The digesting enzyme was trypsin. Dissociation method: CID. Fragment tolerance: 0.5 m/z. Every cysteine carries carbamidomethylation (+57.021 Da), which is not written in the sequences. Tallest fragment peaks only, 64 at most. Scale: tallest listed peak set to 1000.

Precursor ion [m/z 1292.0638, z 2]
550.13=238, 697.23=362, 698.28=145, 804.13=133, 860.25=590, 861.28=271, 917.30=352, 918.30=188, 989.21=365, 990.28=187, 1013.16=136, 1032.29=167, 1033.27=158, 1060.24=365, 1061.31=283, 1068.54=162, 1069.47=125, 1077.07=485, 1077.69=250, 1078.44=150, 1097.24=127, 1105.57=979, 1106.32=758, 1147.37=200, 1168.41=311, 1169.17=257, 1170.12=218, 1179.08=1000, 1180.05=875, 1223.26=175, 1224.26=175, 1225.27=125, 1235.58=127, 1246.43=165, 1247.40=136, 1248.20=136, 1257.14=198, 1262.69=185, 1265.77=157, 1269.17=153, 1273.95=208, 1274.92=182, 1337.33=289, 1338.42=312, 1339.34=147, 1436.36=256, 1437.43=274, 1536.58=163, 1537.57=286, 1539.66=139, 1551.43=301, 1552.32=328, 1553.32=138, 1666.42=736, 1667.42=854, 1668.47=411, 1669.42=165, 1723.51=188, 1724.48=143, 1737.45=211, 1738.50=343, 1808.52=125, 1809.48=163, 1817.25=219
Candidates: {"ILFGPSCAAN[Deamidated]DVNYAEYFNECK": "95%"}
Molecular formula: C114H163N27O38S2 | Calculated monoisotopic mass: 2582.1094 Da | Error: +1.4 ppm | Bond coverage: 16 of 21 | Precursor neutral mass: 2582.113 Da
Identified fragments:
550.13=238 "y4", 697.23=362 "y5", 698.28=145 "y5 iso1", 804.13=133 "none", 860.25=590 "y6", 861.28=271 "y6 iso1", 917.30=352 "b9", 918.30=188 "b9 iso1", 989.21=365 "y7", 990.28=187 "y7 iso1", 1013.16=136 "none", 1032.29=167 "b10", 1033.27=158 "none", 1060.24=365 "y8", 1061.31=283 "y8 iso1", 1068.54=162 "none", 1069.47=125 "none", 1077.07=485 "y18(2+)", 1077.69=250 "none", 1078.44=150 "none", 1097.24=127 "none", 1105.57=979 "y19(2+)", 1106.32=758 "none", 1147.37=200 "b11", 1168.41=311 "none", 1169.17=257 "none", 1170.12=218 "none", 1179.08=1000 "y20(2+)", 1180.05=875 "none", 1223.26=175 "y9", 1224.26=175 "none", 1225.27=125 "none", 1235.58=127 "y21(2+)", 1246.43=165 "b12", 1247.40=136 "b12 iso1", 1248.20=136 "none", 1257.14=198 "none", 1262.69=185 "none", 1265.77=157 "none", 1269.17=153 "none", 1273.95=208 "none", 1274.92=182 "none", 1337.33=289 "y10", 1338.42=312 "none", 1339.34=147 "none", 1436.36=256 "y11", 1437.43=274 "y11 iso1", 1536.58=163 "none", 1537.57=286 "none", 1539.66=139 "none", 1551.43=301 "y12", 1552.32=328 "y12 iso1", 1553.32=138 "none", 1666.42=736 "y13", 1667.42=854 "y13 iso1", 1668.47=411 "none", 1669.42=165 "none", 1723.51=188 "b16", 1724.48=143 "b16 iso1", 1737.45=211 "y14", 1738.50=343 "none", 1808.52=125 "y15", 1809.48=163 "y15 iso1", 1817.25=219 "none"